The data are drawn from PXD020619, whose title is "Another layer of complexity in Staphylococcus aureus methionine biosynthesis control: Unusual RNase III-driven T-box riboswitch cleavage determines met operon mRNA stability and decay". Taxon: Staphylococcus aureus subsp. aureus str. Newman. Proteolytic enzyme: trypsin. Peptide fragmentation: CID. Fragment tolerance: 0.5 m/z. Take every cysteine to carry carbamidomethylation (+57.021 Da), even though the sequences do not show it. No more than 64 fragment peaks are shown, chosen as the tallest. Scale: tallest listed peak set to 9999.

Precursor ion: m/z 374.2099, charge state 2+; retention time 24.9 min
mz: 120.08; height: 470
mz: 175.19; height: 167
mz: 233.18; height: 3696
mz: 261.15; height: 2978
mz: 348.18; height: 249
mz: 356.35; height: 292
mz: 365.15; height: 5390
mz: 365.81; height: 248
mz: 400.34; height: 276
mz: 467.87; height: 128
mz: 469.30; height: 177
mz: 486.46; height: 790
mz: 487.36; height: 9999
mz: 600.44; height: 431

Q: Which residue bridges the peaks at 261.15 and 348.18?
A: Difference 87.03, in line with serine (S) (residue mass 87.03).

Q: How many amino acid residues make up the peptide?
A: Its length is 7 residues.

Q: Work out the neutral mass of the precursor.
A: First m/z − 1.00728, then × 2: 746.405 Da.

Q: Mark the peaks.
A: {"y4": 400.34, "y5 +S": 487.36, "y6 +L": 600.44, "b2 +FL": 261.15, "b3 +S": 348.18, "y5-18": 469.30, "a2": 233.18, "precursor-18(2+)": 365.15}

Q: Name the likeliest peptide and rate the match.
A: FLSGSTK[+8.0142] (prob. 0.99)